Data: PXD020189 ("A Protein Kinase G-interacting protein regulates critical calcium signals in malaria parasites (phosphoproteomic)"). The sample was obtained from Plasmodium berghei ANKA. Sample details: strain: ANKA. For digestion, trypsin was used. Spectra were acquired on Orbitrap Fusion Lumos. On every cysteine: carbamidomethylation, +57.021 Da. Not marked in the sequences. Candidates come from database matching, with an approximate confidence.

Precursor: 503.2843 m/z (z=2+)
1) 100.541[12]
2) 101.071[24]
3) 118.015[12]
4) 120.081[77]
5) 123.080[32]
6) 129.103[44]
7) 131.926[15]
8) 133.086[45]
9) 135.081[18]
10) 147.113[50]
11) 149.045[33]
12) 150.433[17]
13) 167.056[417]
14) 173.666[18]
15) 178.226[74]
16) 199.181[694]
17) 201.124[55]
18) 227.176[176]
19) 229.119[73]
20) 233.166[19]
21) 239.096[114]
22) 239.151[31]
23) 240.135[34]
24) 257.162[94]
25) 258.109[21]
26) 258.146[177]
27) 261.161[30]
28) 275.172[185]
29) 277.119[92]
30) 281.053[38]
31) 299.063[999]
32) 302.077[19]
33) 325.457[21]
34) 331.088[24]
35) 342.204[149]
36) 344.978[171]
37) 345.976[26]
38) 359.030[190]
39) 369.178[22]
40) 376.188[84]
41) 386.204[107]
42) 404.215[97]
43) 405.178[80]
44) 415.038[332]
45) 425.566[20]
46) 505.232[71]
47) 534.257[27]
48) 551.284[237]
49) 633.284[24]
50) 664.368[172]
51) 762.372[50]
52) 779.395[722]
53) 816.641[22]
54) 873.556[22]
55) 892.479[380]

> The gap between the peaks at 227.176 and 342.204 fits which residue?
The step is 115.028; aspartate (D) has residue mass 115.027 and matches it.

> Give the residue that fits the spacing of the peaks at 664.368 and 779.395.
Observed 115.027, residue mass 115.027, matched to aspartate (D).

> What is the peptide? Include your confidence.
ILDIFEQK
Certainty: 99%

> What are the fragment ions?
101.071  imm(Q)
120.081  imm(F)
129.103  y1-H2O
147.113  y1
199.181  a2
201.124  internal LD-CO
227.176  b2
229.119  internal LD
233.166  internal IF-CO
257.162  y2-H2O
258.109  internal EQ
258.146  y2-NH3
261.161  internal IF
275.172  y2
277.119  internal FE
342.204  b3
376.188  internal DIF
386.204  y3-H2O
404.215  y3
405.178  internal FEQ
505.232  internal DIFE
534.257  y4-NH3
551.284  y4
664.368  y5
762.372  y6-NH3
779.395  y6
892.479  y7

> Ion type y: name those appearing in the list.
y1, y2, y3, y4, y5, y6 and y7.

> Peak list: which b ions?
b2 and b3.

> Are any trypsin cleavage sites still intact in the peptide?
Missed sites: 0.

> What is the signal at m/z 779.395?
m/z: 779.395 | Ion: y6 | Description: the last 6 residues (DIFEQK), charge 1+